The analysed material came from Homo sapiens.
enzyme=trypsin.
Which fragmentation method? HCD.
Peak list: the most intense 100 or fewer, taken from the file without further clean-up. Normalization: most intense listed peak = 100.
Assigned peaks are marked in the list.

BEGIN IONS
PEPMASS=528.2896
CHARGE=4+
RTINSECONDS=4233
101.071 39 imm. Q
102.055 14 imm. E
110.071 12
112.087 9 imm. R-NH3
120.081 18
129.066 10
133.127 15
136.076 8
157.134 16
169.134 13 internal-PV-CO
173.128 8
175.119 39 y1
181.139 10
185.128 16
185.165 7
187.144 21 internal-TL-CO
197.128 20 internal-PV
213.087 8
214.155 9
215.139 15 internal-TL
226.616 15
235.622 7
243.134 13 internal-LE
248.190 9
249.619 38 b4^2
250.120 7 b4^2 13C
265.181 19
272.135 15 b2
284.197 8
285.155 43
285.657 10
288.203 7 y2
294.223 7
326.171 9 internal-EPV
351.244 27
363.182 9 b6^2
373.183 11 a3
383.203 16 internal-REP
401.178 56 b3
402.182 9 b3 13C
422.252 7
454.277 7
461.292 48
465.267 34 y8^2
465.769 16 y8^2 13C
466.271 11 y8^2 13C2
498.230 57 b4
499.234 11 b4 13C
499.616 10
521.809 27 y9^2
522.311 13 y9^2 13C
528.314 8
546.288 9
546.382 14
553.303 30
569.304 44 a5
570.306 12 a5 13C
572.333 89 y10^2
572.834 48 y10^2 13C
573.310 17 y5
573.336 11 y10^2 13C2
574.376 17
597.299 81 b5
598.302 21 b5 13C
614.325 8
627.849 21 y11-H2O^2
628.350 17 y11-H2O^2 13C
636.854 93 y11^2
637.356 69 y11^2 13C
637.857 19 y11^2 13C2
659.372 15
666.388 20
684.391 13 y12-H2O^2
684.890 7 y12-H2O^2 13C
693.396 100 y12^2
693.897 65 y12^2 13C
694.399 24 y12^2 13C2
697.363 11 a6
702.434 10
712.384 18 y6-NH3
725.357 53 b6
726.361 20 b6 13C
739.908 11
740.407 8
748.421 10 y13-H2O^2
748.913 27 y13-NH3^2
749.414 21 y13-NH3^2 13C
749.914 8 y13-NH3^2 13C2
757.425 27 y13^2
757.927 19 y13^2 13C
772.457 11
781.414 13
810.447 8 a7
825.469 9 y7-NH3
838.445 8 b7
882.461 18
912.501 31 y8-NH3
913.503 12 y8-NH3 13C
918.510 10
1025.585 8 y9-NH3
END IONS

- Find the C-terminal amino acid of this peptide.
  The residue is arginine (R).

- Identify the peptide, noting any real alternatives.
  {"N[Deamidated]REPVQLETLSIRGNNIR": 0.99}